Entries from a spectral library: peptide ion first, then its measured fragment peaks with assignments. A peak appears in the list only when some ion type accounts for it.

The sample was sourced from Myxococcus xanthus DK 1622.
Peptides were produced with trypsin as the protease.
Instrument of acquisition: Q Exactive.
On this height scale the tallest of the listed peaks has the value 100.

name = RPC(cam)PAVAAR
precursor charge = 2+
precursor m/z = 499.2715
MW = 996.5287
m/z	Abundance	ion
70.066	99	immonium P
72.082	60	immonium V
112.087	25	immonium R-NH3
157.108	35	y1-H2O
158.092	25	y1-NH3
175.119	100	y1
229.129	10	y2-NH3
490.268	8	parent-H2O++
490.760	54	parent-NH3++
584.352	10	y6
681.344	19	b6
752.385	12	b7
823.416	9	b8
841.432	18	y8
Chance of being right: 0.99